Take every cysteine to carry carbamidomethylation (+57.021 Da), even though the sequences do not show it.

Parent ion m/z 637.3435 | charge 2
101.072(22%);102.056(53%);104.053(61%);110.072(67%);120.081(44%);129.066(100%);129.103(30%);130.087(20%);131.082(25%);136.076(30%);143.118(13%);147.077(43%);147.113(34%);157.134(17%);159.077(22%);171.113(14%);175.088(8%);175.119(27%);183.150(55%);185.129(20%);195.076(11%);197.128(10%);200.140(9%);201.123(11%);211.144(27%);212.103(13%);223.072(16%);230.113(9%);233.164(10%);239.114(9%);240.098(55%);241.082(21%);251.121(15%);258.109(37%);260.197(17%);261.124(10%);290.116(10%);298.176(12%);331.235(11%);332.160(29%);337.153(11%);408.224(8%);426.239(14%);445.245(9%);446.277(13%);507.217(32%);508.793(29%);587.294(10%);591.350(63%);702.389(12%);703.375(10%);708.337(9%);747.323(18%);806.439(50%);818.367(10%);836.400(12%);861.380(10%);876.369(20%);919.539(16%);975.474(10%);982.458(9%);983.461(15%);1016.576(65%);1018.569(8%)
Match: EQPLSQPYALK (prob. 0.99)
Precursor mass error: +0.8 ppm; Intensity explained: 41%; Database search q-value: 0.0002; Neutral mass: 1272.672 Da
Peak annotations:
101.072(22%) "imm(Q)";102.056(53%) "a1";104.053(61%) "?";110.072(67%) "?";120.081(44%) "?";129.066(100%) "?";129.103(30%) "y1-H2O";130.087(20%) "y1-NH3";131.082(25%) "?";136.076(30%) "imm(Y)";143.118(13%) "?";147.077(43%) "?";147.113(34%) "y1";157.134(17%) "?";159.077(22%) "?";171.113(14%) "?";175.088(8%) "?";175.119(27%) "?";183.150(55%) "?";185.129(20%) "?";195.076(11%) "?";197.128(10%) "?";200.140(9%) "?";201.123(11%) "?";211.144(27%) "?";212.103(13%) "?";223.072(16%) "?";230.113(9%) "a2";233.164(10%) "?";239.114(9%) "?";240.098(55%) "b2-H2O";241.082(21%) "b2-NH3";251.121(15%) "?";258.109(37%) "b2";260.197(17%) "y2";261.124(10%) "?";290.116(10%) "?";298.176(12%) "internal PLS";331.235(11%) "y3";332.160(29%) "internal PYA";337.153(11%) "b3-H2O";408.224(8%) "?";426.239(14%) "?";445.245(9%) "internal PYAL";446.277(13%) "?";507.217(32%) "?";508.793(29%) "y9++";587.294(10%) "?";591.350(63%) "y5";702.389(12%) "y6-NH3";703.375(10%) "?";708.337(9%) "?";747.323(18%) "?";806.439(50%) "y7";818.367(10%) "?";836.400(12%) "?";861.380(10%) "?";876.369(20%) "?";919.539(16%) "?";975.474(10%) "?";982.458(9%) "?";983.461(15%) "?";1016.576(65%) "y9";1018.569(8%) "?"

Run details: Proteolytic enzyme: trypsin. Which fragmentation method? HCD.